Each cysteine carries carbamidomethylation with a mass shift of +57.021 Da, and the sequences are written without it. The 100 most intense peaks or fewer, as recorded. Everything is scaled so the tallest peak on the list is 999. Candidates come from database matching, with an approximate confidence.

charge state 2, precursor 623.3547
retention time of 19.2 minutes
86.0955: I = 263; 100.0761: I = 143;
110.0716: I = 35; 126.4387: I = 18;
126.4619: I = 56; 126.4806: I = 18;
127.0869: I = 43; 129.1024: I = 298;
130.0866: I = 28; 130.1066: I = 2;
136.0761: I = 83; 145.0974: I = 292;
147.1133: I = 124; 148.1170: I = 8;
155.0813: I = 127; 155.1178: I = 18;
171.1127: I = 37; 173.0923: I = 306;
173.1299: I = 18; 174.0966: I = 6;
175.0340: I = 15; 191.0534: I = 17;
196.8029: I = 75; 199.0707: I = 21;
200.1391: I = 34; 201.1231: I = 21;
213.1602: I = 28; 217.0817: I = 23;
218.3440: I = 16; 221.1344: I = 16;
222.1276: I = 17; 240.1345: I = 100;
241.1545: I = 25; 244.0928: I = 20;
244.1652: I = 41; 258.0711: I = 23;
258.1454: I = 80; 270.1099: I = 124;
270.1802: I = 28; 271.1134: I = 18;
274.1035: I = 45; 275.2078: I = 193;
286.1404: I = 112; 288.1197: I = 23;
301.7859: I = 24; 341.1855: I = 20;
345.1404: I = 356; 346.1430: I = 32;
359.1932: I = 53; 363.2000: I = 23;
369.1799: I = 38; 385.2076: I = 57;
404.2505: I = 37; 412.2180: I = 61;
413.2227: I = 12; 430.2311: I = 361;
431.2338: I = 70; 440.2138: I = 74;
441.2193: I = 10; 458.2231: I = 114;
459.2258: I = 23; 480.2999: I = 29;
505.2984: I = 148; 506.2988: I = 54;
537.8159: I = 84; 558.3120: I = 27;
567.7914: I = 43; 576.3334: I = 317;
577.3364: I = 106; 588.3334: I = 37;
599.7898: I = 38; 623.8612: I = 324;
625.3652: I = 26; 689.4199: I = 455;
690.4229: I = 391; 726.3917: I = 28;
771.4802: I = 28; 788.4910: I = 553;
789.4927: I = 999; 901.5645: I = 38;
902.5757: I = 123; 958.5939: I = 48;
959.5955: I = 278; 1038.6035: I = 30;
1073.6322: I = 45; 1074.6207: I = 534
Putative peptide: ATN[Deamidated]GIVLATEKK
Certainty: very high
Modifications: deamidation on N3; Molecular formula: C54H96N14O19; Monoisotopic mass: 1244.6976 Da; Error: -2.2 ppm; Source protein: Proteasome subunit alpha type (SMACR_06755, A0A8S8ZT95); Location: 39-50
Matched peaks: 147.1133 y1, 275.2078 y2, 404.2505 y3, 505.2984 y4, 576.3334 y5, 689.4199 y6, 788.4910 y7, 901.5645 y8, 958.5939 y9, 173.0923 b2, 288.1197 b3, 345.1404 b4, 458.2231 b5, 129.1024 y1-H2O, 130.0866 y1-NH3, 155.0813 b2-H2O, 270.1099 b3-H2O, 440.2138 b5-H2O, 145.0974 a2, 430.2311 a5, 171.1127 GI internal, 199.0707 TN[Deamidated]-H2O internal, 213.1602 IV internal, 217.0817 TN[Deamidated] internal, 240.1345 EK-H2O internal, 258.1454 EK internal, 270.1802 GIV internal, 274.1035 TN[Deamidated]G internal, 286.1404 N[Deamidated]GI internal, 359.1932 TEK internal, 385.2076 N[Deamidated]GIV internal, 86.0955 L/I immonium, 130.1066 y1-H2O iso1, 148.1170 y1 iso1, 174.0966 b2 iso1, 271.1134 b3-H2O iso1, 346.1430 b4 iso1, 431.2338 a5 iso1, 441.2193 b5-H2O iso1, 459.2258 b5 iso1, 506.2988 y4 iso1, 577.3364 y5 iso1, 690.4229 y6 iso1

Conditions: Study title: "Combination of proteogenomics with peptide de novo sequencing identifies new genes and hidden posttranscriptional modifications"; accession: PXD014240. The sample was prepared from Sordaria macrospora. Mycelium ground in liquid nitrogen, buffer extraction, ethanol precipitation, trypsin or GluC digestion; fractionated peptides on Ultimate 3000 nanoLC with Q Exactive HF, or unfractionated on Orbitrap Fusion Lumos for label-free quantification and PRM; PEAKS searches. The sample: strain: R19027 (wild type); genotype: wild type; genome: PRJNA391581; material: mycelium; time: 7 days; medium: BMM liquid medium; method: trypsin digestion, pH 8. Proteins were proteolysed with trypsin.